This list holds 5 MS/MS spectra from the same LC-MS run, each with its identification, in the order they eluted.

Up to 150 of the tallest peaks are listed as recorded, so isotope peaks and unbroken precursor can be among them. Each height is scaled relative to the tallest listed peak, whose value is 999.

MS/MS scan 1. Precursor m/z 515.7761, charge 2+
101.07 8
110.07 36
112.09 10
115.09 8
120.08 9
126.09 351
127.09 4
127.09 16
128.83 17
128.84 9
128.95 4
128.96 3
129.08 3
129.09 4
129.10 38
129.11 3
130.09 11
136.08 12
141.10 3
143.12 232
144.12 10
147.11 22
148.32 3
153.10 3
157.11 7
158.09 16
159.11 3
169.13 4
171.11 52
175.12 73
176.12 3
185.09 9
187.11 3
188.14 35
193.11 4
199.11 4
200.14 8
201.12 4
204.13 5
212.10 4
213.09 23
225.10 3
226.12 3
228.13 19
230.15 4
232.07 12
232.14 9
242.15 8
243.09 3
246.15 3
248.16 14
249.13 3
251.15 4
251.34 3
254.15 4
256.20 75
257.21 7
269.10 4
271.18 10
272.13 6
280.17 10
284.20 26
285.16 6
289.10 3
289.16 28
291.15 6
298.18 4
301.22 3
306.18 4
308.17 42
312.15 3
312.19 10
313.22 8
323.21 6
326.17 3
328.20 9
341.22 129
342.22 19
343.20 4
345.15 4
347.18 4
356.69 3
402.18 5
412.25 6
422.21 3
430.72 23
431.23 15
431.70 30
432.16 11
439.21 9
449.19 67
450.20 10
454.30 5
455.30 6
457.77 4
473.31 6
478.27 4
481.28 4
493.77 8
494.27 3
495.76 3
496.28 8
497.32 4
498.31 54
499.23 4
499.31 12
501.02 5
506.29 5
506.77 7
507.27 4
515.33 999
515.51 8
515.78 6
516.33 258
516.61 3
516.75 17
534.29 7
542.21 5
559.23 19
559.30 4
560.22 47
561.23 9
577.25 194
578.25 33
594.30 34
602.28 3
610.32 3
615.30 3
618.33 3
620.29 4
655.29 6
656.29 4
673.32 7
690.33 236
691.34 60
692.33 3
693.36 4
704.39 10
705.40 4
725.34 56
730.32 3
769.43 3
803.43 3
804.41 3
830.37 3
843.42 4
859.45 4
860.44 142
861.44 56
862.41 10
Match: GIK[Acetyl]IQC[Carbamidomethyl]GGR (secure)
Mass error: -1.3 ppm; Intensity explained: 48%; Cleavages seen: 7 of 8; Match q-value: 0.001; Observed mass: 1029.538 Da; Residues whose order the peaks leave open: G1-I2
Assignments:
| m/z | ion |
|---|---|
| 175.12 | y1 |
| 232.14 | y2 |
| 289.16 | y3 |
| 449.19 | y4 |
| 225.10 | y4++ |
| 577.25 | y5 |
| 690.33 | y6 |
| 860.44 | y7 |
| 430.72 | y7++ |
| 171.11 | b2 |
| 341.22 | b3 |
| 454.30 | b4 |
| 157.11 | y1-H2O |
| 158.09 | y1-NH3 |
| 272.13 | y3-NH3 |
| 432.16 | y4-NH3 |
| 560.22 | y5-NH3 |
| 422.21 | y7-NH3++ |
| 153.10 | b2-H2O |
| 323.21 | b3-H2O |
| 143.12 | a2 |
| 313.22 | a3 |
| 506.77 | precursor-H2O++ |
| 515.78 | precursor++ |
| 242.15 | IQ internal |
| 256.20 | IK[Acetyl]-CO internal |
| 284.20 | IK[Acetyl] internal |
| 289.10 | QC[Carbamidomethyl] internal |
| 402.18 | IQC[Carbamidomethyl] internal |
| 412.25 | K[Acetyl]IQ internal |
| 101.07 | Q immonium |
| 112.09 | R-NH3 immonium |
| 126.09 | K(ac)-NH3 immonium |
| 129.11 | R immonium |
| 127.09 | K(ac)-NH3 immonium isotope |
| 144.12 | a2 isotope |
| 176.12 | y1 isotope |
| 257.21 | IK[Acetyl]-CO internal isotope |
| 342.22 | b3 isotope |
| 450.20 | y4 isotope |
| 507.27 | precursor-H2O++ isotope |
| 561.23 | y5-NH3 isotope |
| 578.25 | y5 isotope |
| 691.34 | y6 isotope |
| 861.44 | y7 isotope |

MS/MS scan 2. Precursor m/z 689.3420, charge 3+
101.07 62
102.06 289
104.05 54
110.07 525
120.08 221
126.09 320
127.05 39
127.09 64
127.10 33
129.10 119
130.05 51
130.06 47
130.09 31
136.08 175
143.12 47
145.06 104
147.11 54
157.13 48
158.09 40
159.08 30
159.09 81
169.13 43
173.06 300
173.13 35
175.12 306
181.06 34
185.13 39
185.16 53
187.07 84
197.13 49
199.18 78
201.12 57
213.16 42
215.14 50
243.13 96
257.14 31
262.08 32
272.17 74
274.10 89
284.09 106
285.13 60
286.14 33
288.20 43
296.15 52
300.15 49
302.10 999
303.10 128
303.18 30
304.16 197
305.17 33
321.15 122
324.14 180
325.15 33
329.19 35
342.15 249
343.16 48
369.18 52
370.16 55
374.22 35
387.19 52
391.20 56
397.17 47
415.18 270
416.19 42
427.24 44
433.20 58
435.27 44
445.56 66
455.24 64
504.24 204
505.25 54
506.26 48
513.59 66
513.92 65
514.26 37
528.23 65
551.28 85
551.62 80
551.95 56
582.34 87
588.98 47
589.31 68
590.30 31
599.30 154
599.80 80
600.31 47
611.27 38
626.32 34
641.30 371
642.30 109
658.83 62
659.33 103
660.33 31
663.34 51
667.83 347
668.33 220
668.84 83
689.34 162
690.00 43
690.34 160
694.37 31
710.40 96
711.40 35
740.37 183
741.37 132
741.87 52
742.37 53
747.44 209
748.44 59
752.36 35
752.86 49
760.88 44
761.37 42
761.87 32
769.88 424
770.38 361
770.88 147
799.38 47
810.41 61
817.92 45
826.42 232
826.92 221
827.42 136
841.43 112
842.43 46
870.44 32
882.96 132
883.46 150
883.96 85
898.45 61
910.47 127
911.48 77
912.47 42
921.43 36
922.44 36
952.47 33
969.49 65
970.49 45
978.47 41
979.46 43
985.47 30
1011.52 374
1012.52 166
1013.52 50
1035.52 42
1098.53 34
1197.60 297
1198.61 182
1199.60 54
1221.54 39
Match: DGELIGFHWTK[Acetyl]VHAEER (secure)
Mass error: +1.2 ppm; Intensity explained: 73%; Cleavages seen: 14 of 16; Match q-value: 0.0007; Observed mass: 2065.004 Da; Residues whose order the peaks leave open: D1-G2, G6-F7
Assignments:
| m/z | ion |
|---|---|
| 175.12 | y1 |
| 304.16 | y2 |
| 433.20 | y3 |
| 504.24 | y4 |
| 641.30 | y5 |
| 321.15 | y5++ |
| 740.37 | y6 |
| 910.47 | y7 |
| 1011.52 | y8 |
| 506.26 | y8++ |
| 1197.60 | y9 |
| 599.30 | y9++ |
| 667.83 | y10++ |
| 769.88 | y12++ |
| 826.42 | y13++ |
| 882.96 | y14++ |
| 588.98 | y14+++ |
| 173.06 | b2 |
| 302.10 | b3 |
| 415.18 | b4 |
| 158.09 | y1-NH3 |
| 590.30 | y9-H2O++ |
| 658.83 | y10-H2O++ |
| 760.88 | y12-H2O++ |
| 284.09 | b3-H2O |
| 397.17 | b4-H2O |
| 145.06 | a2 |
| 274.10 | a3 |
| 387.19 | a4 |
| 689.34 | precursor+++ |
| 159.08 | GE-CO internal |
| 187.07 | GE internal |
| 215.14 | EL-CO internal |
| 243.13 | EL internal |
| 257.14 | FH-CO internal |
| 285.13 | FH internal |
| 296.15 | HW-CO internal |
| 300.15 | GEL internal |
| 324.14 | HW internal |
| 342.15 | GFH internal |
| 455.24 | IGFH internal |
| 528.23 | GFHW internal |
| 102.06 | E immonium |
| 110.07 | H immonium |
| 120.08 | F immonium |
| 126.09 | K(ac)-NH3 immonium |
| 143.12 | K(ac) immonium |
| 159.09 | W immonium |
| 127.10 | K(ac)-NH3 immonium isotope |
| 303.10 | b3 isotope |
| 305.17 | y2 isotope |
| 325.15 | HW internal isotope |
| 343.16 | GFH internal isotope |
| 416.19 | b4 isotope |
| 505.25 | y4 isotope |
| 589.31 | y14+++ isotope |
| 599.80 | y9++ isotope |
| 600.31 | y9++ 2nd isotope |
| 642.30 | y5 isotope |
| 668.33 | y10++ isotope |
| 668.84 | y10++ 2nd isotope |
| 741.37 | y6 isotope |
| 742.37 | y6 2nd isotope |
| 761.37 | y12-H2O++ isotope |
| 761.87 | y12-H2O++ 2nd isotope |
| 770.38 | y12++ isotope |
| 770.88 | y12++ 2nd isotope |
| 826.92 | y13++ isotope |
| 827.42 | y13++ 2nd isotope |
| 883.46 | y14++ isotope |
| 883.96 | y14++ 2nd isotope |
| 911.48 | y7 isotope |
| 1012.52 | y8 isotope |
| 1013.52 | y8 2nd isotope |
| 1198.61 | y9 isotope |

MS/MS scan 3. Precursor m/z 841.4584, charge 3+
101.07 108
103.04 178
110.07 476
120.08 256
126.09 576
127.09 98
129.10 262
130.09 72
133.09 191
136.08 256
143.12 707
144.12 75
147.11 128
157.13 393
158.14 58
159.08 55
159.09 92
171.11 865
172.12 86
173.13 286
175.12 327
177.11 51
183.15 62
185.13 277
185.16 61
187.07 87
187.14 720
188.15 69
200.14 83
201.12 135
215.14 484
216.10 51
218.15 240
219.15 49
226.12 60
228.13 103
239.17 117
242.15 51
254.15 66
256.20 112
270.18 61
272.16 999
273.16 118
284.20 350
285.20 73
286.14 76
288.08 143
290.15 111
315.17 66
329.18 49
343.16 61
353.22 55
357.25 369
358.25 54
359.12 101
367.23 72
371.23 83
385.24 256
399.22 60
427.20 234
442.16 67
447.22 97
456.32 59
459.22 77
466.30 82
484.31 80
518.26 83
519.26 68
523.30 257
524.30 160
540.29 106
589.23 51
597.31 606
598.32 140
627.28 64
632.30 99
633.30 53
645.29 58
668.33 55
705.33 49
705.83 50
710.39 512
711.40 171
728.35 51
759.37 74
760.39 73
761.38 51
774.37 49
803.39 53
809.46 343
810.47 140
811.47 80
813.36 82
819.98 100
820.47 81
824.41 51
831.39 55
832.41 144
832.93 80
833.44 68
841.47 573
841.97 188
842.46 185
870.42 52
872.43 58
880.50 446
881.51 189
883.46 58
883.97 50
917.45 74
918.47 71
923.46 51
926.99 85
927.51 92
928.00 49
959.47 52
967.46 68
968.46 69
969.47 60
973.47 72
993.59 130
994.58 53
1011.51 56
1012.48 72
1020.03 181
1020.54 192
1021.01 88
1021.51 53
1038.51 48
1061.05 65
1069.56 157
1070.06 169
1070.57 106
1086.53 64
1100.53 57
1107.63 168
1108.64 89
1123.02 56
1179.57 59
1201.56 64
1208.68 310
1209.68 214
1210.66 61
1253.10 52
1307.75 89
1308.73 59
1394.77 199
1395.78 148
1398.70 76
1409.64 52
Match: TLGIVGESGSGK[Acetyl]SVTNLAVLGLHDR (secure)
Mass error: +1.3 ppm; Intensity explained: 64%; Cleavages seen: 18 of 24; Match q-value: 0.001; Observed mass: 2521.353 Da; Residues whose order the peaks leave open: T1-L2, G6-E7, S8-K12
Assignments:
| m/z | ion |
|---|---|
| 175.12 | y1 |
| 290.15 | y2 |
| 427.20 | y3 |
| 540.29 | y4 |
| 597.31 | y5 |
| 710.39 | y6 |
| 809.46 | y7 |
| 880.50 | y8 |
| 993.59 | y9 |
| 1107.63 | y10 |
| 1208.68 | y11 |
| 1307.75 | y12 |
| 1394.77 | y13 |
| 926.99 | y18++ |
| 1020.03 | y20++ |
| 1069.56 | y21++ |
| 215.14 | b2 |
| 272.16 | b3 |
| 385.24 | b4 |
| 484.31 | b5 |
| 918.47 | y18-NH3++ |
| 1011.51 | y20-NH3++ |
| 1061.05 | y21-NH3++ |
| 254.15 | b3-H2O |
| 367.23 | b4-H2O |
| 466.30 | b5-H2O |
| 883.46 | b10-H2O |
| 1398.70 | b15-NH3 |
| 187.14 | a2 |
| 357.25 | a4 |
| 456.32 | a5 |
| 157.13 | LA-CO internal |
| 159.08 | GE-CO internal |
| 171.11 | LG internal |
| 173.13 | VT-CO internal |
| 185.13 | LA internal |
| 187.07 | GE internal |
| 200.14 | GK[Acetyl]-CO internal |
| 201.12 | VT internal |
| 216.10 | TN internal |
| 228.13 | GK[Acetyl] internal |
| 270.18 | GIV internal |
| 284.20 | LGI internal |
| 286.14 | VGE internal |
| 315.17 | SGK[Acetyl] internal |
| 329.18 | TNL internal |
| 399.22 | IVGE internal |
| 110.07 | H immonium |
| 126.09 | K(ac)-NH3 immonium |
| 143.12 | K(ac) immonium |
| 144.12 | K(ac) immonium isotope |
| 158.14 | LA-CO internal isotope |
| 172.12 | LG internal isotope |
| 188.15 | a2 isotope |
| 273.16 | b3 isotope |
| 285.20 | LGI internal isotope |
| 358.25 | a4 isotope |
| 598.32 | y5 isotope |
| 711.40 | y6 isotope |
| 881.51 | y8 isotope |
| 1020.54 | y20++ isotope |
| 1070.06 | y21++ isotope |
| 1070.57 | y21++ 2nd isotope |
| 1108.64 | y10 isotope |
| 1209.68 | y11 isotope |
| 1395.78 | y13 isotope |

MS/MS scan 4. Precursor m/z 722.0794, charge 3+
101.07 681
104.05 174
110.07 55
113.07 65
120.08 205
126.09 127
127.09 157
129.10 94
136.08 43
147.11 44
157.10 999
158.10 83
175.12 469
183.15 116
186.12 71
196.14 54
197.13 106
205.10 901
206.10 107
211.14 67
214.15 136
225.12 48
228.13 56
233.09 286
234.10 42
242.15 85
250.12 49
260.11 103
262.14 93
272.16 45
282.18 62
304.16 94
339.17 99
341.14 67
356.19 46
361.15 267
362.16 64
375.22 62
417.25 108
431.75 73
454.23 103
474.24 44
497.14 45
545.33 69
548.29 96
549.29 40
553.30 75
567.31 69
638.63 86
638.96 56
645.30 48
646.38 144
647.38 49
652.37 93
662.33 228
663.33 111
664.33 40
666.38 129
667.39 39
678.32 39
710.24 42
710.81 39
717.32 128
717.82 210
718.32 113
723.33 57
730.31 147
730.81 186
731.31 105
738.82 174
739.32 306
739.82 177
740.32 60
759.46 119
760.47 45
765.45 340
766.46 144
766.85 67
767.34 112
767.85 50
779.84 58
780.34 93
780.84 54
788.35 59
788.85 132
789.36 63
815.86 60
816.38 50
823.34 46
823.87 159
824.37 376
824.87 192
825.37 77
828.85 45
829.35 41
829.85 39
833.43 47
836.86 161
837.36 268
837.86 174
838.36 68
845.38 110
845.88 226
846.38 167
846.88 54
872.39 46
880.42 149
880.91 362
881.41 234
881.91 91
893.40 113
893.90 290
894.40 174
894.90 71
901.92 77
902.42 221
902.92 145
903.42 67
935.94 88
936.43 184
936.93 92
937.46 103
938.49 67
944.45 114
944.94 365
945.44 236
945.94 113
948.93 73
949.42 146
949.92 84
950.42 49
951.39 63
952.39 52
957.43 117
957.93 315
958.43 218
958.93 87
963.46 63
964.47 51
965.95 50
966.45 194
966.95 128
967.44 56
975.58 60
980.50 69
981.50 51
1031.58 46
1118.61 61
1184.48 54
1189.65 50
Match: LPDQIVVPIASGSQLTK[Acetyl]IDK (probable)
Mass error: +0.6 ppm; Intensity explained: 14%; Cleavages seen: 14 of 19; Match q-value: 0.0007; Observed mass: 2163.216 Da; Residues whose order the peaks leave open: L1-P2, D3-Q4, P8-I9, G12-Q14
Assignments:
| m/z | ion |
|---|---|
| 147.11 | y1 |
| 262.14 | y2 |
| 375.22 | y3 |
| 545.33 | y4 |
| 646.38 | y5 |
| 759.46 | y6 |
| 1031.58 | y9 |
| 1118.61 | y10 |
| 1189.65 | y11 |
| 211.14 | b2 |
| 454.23 | b4 |
| 567.31 | b5 |
| 666.38 | b6 |
| 765.45 | b7 |
| 975.58 | b9 |
| 129.10 | y1-H2O |
| 183.15 | a2 |
| 101.07 | Q immonium |
| 126.09 | K(ac)-NH3 immonium |
| 647.38 | y5 isotope |
| 760.47 | y6 isotope |
| 766.46 | b7 isotope |

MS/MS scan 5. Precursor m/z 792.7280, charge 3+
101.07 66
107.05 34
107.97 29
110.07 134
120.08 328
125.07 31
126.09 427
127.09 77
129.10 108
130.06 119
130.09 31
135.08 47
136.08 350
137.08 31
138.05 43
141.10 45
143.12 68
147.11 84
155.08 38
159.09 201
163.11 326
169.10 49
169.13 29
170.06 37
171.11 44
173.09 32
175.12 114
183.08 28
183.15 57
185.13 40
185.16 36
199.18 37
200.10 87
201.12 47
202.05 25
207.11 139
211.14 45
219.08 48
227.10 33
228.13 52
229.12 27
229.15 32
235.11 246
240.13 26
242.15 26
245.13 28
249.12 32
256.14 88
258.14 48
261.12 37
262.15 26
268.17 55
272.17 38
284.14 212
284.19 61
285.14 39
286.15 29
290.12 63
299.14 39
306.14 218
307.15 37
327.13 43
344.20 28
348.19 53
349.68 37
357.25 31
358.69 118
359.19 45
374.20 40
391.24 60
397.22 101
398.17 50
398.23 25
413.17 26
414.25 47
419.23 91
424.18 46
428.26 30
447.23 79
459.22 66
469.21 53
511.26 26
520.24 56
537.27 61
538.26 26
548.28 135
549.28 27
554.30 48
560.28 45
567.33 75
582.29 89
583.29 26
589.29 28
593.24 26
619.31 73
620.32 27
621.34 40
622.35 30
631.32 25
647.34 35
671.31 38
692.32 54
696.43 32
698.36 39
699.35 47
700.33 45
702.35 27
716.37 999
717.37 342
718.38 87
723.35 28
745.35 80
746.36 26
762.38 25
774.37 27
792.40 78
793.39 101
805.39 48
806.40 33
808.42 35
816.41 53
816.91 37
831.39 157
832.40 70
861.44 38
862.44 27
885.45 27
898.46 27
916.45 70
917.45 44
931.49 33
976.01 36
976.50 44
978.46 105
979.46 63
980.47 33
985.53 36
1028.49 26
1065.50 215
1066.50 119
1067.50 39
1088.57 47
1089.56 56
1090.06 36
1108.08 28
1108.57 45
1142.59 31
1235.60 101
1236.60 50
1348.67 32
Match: YAALYYPWIK[Acetyl]SFDPATGQSR (secure)
Mass error: +1.5 ppm; Intensity explained: 64%; Cleavages seen: 16 of 19; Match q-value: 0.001; Observed mass: 2375.162 Da; Residues whose order the peaks leave open: Y1-A2, P7-W8, G17-Q18
Assignments:
| m/z | ion |
|---|---|
| 175.12 | y1 |
| 262.15 | y2 |
| 447.23 | y4 |
| 548.28 | y5 |
| 619.31 | y6 |
| 716.37 | y7 |
| 358.69 | y7++ |
| 831.39 | y8 |
| 978.46 | y9 |
| 1065.50 | y10 |
| 1235.60 | y11 |
| 1348.67 | y12 |
| 816.41 | y14++ |
| 235.11 | b2 |
| 306.14 | b3 |
| 419.23 | b4 |
| 582.29 | b5 |
| 745.35 | b6 |
| 1028.49 | b8 |
| 698.36 | y7-H2O |
| 699.35 | y7-NH3 |
| 349.68 | y7-H2O++ |
| 647.34 | b10-H2O++ |
| 207.11 | a2 |
| 554.30 | a5 |
| 141.10 | PA-CO internal |
| 155.08 | AT-H2O internal |
| 169.10 | PA internal |
| 173.09 | AT internal |
| 185.13 | AL internal |
| 240.13 | K[Acetyl]S-H2O internal |
| 258.14 | K[Acetyl]S internal |
| 261.12 | YP internal |
| 284.14 | PW internal |
| 284.19 | IK[Acetyl] internal |
| 299.14 | YY-CO internal |
| 327.13 | YY internal |
| 348.19 | ALY internal |
| 397.22 | PWI internal |
| 424.18 | YYP internal |
| 511.26 | ALYY internal |
| 520.24 | K[Acetyl]SFD internal |
| 537.27 | LYYP internal |
| 567.33 | PWIK[Acetyl] internal |
| 101.07 | Q immonium |
| 120.08 | F immonium |
| 126.09 | K(ac)-NH3 immonium |
| 136.08 | Y immonium |
| 143.12 | K(ac) immonium |
| 159.09 | W immonium |
| 137.08 | Y immonium isotope |
| 285.14 | PW internal isotope |
| 307.15 | b3 isotope |
| 359.19 | y7++ isotope |
| 398.23 | PWI internal isotope |
| 549.28 | y5 isotope |
| 583.29 | b5 isotope |
| 620.32 | y6 isotope |
| 717.37 | y7 isotope |
| 718.38 | y7 2nd isotope |
| 746.36 | b6 isotope |
| 816.91 | y14++ isotope |
| 832.40 | y8 isotope |
| 979.46 | y9 isotope |
| 980.47 | y9 2nd isotope |
| 1066.50 | y10 isotope |
| 1067.50 | y10 2nd isotope |
| 1236.60 | y11 isotope |

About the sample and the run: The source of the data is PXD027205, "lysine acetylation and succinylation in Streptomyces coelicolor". Sample species: Streptomyces coelicolor. Experimental condition: strain: M145; material: mycelium cells; medium: TSB with 50 mM glucose; time: log phase, 2 days. The peptides result from digestion with trypsin. How were the spectra acquired? On Q Exactive HF-X, using HCD.